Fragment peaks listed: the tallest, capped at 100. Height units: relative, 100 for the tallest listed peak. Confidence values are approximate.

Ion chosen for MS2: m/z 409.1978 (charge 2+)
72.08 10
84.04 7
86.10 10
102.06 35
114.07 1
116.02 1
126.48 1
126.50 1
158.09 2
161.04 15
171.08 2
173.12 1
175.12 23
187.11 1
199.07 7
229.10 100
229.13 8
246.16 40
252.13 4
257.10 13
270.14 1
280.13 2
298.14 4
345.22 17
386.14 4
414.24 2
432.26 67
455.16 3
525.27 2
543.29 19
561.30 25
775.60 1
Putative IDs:
1. C(pyrocam)IESVAR [0.75]
Neutral mass: 816.381 Da
Assignments:
* 72.08 = Imm-V
* 84.04 = Imm-E-H2O
* 86.10 = Imm-L/I
* 102.06 = Imm-E
* 116.02 = a1
* 158.09 = y1-NH3
* 175.12 = y1
* 187.11 = internal-SV
* 229.10 = a2
* 229.13 = y2-NH3
* 246.16 = y2
* 257.10 = b2
* 345.22 = y3
* 386.14 = b3
* 414.24 = y4-H2O
* 432.26 = y4
* 455.16 = b4-H2O
* 543.29 = y5-H2O
* 561.30 = y5

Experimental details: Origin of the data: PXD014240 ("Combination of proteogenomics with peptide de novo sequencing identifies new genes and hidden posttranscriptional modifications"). Derived from Sordaria macrospora. Recorded for this sample: strain: R19027 (wild type); genotype: wild type; genome: PRJNA391581; material: mycelium; time: 7 days; medium: BMM liquid medium; method: trypsin digestion, pH 8. The peptides come from proteins digested with trypsin.